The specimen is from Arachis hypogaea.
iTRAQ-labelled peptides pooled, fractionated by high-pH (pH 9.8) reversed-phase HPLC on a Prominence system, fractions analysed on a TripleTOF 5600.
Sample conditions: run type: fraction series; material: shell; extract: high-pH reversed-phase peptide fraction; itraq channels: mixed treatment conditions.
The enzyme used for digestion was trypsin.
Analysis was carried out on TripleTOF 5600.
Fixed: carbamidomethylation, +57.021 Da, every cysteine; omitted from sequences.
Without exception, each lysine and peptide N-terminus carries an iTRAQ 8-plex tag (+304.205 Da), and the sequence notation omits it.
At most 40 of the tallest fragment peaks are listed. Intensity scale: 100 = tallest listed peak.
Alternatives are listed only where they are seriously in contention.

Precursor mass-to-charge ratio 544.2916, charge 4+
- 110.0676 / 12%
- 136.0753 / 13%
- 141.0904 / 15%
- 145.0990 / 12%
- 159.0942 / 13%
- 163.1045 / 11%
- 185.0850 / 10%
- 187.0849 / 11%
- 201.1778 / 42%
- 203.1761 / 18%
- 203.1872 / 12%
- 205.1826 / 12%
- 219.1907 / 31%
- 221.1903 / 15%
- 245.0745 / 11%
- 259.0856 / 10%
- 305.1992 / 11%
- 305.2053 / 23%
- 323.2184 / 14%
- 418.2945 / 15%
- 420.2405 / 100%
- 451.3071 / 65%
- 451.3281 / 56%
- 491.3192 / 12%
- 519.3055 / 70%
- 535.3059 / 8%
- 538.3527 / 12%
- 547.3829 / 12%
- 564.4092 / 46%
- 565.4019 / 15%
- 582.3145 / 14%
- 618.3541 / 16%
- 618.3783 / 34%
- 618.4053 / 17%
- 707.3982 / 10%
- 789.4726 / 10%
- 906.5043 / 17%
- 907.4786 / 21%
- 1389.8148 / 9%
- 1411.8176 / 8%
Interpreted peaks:
m/z 420.24: b1
m/z 519.31: b2
m/z 564.41: y2
m/z 618.38: b3
m/z 491.32: a2
m/z 547.38: y2-NH3
Putative peptide: DVVSSNLSDEEMLK
Certainty: 90%
Chemical formula: C78[13C]14H156N22[15N]2O33S; Matched intensity: 32%; Observed mass: 2173.137 Da; Stretches of unproven order: S4-M12, L13-K14